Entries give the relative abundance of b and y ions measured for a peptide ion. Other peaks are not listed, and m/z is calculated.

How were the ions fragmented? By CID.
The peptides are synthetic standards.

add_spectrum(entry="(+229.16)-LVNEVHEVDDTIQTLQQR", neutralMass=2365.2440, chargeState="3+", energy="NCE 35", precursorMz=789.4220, peaks=[(303.178, 5, "y2"), (343.254, 4, "b1"), (431.236, 21, "y3"), (442.323, 4, "b2"), (461.271, 50, "b6++"), (525.793, 100, "b7++"), (544.320, 18, "y4"), (556.366, 4, "b3"), (575.327, 61, "b8++"), (632.840, 59, "b9++"), (645.368, 31, "y5"), (685.408, 71, "b4"), (690.354, 62, "b10++"), (723.365, 3, "y12++"), (740.878, 32, "b11++"), (773.426, 47, "y6"), (784.477, 4, "b5"), (797.420, 10, "b12++"), (841.429, 23, "y14++"), (861.449, 36, "b13++"), (886.510, 20, "y7"), (911.973, 9, "b14++"), (921.536, 7, "b6"), (968.515, 9, "b15++"), (987.558, 22, "y8"), (1032.544, 18, "b16++"), (1050.578, 1, "b7"), (1096.573, 13, "b17++"), (1102.585, 18, "y9"), (1149.646, 2, "b8"), (1217.612, 30, "y10"), (1316.680, 19, "y11"), (1445.723, 13, "y12"), (1582.782, 1, "y13")])

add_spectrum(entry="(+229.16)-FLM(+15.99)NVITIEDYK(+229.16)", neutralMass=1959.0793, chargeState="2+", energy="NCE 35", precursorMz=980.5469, peaks=[(376.276, 18, "y1"), (377.239, 18, "b1"), (490.323, 18, "b2"), (539.339, 100, "y2"), (654.366, 18, "y3"), (751.401, 9, "b4"), (783.409, 27, "y4"), (850.469, 27, "b5"), (896.493, 18, "y5"), (963.553, 27, "b6"), (997.540, 36, "y6"), (1064.601, 9, "b7"), (1110.624, 45, "y7"), (1209.693, 9, "y8"), (1306.728, 9, "b9"), (1323.736, 18, "y9"), (1421.755, 64, "b10"), (1584.818, 9, "b11")])

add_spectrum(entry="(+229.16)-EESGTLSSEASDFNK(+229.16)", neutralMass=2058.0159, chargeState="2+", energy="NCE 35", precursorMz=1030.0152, peaks=[(359.213, 12, "b1"), (376.276, 14, "y1"), (488.255, 21, "b2"), (490.319, 12, "y2"), (575.287, 12, "b3"), (632.309, 12, "b4"), (637.387, 100, "y3"), (733.357, 27, "b5"), (752.414, 12, "y4"), (839.446, 25, "y5"), (846.441, 34, "b6"), (910.483, 42, "y6"), (933.473, 22, "b7"), (1039.526, 7, "y7"), (1126.558, 23, "y8"), (1149.547, 33, "b9"), (1213.590, 43, "y9"), (1220.584, 19, "b10"), (1307.616, 8, "b11"), (1326.674, 18, "y10"), (1422.643, 77, "b12"), (1427.722, 6, "y11"), (1484.743, 12, "y12"), (1569.712, 6, "b13"), (1571.775, 20, "y13"), (1683.755, 11, "b14"), (1700.818, 9, "y14")])

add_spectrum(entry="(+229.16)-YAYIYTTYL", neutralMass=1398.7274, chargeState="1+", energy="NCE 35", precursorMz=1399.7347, peaks=[(393.234, 3, "b1"), (464.271, 19, "b2"), (627.334, 67, "b3"), (740.418, 100, "b4"), (903.481, 98, "b5"), (1004.529, 83, "b6"), (1105.577, 71, "b7"), (1268.640, 45, "b8")])